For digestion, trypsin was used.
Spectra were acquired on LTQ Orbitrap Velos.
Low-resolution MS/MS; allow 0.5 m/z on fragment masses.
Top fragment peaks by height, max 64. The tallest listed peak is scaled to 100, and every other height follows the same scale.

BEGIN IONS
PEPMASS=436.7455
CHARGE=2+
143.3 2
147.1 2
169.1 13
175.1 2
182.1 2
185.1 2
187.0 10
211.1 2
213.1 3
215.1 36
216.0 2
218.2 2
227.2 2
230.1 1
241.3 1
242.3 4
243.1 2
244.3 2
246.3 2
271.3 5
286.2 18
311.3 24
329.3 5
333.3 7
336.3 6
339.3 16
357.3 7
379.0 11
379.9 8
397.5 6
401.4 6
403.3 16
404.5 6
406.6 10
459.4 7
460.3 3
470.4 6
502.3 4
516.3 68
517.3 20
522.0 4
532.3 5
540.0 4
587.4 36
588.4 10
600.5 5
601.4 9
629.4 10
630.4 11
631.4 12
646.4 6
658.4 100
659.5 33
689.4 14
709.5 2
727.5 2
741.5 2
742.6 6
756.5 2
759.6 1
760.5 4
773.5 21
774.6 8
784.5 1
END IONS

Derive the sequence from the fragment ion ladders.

Precursor at m/z 436.7455 and 2+, hence neutral mass 871.476 Da.

With water plus a proton (19.018) as the starting point, the y ladder from the C-terminus reads:
y1 147.1: +128.1 = K/Q
y2 218.2: +71.1 = A
y4 403.3: +185.1 = possibly A + N, or G + K/Q (order not shown)
y5 516.3: +113.0 = L/I
y6 587.4: +71.1 = A
y7 658.4: +71.0 = A
y8 773.5: +115.1 = D
Step from the last y ion to MH+: 99.0 = V

b ladder, starting at 1.007 for a proton, read from the N-terminus:
b2 215.1: +214.1 = possibly D + V, or L/I + T (order not shown)
b3 286.2: +71.1 = A
b4 357.3: +71.1 = A
b5 470.4: +113.1 = L/I

Putting the steps together: VDAAL(185.1 Da)A(K/Q). This is not a full sequence. Read L as L or I.

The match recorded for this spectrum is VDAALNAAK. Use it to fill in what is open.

185.1 = NA (calculated 185.080)
Total: 871.476 Da calculated, 871.476 Da from the precursor.

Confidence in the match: 99%
Explained peaks: 147.1 y1+, 187.0 a2+, 215.1 b2+, 218.2 y2+, 271.3 y3-H2O+, 286.2 b3+, 329.3 a4+, 339.3 b4-H2O+, 357.3 b4+, 403.3 y4+, 404.5 y4+ isotope, 470.4 b5+, 516.3 y5+, 517.3 y5+ isotope, 587.4 y6+, 588.4 y6+ isotope, 658.4 y7+, 659.5 y7+ isotope, 773.5 y8+, 774.6 y8+ isotope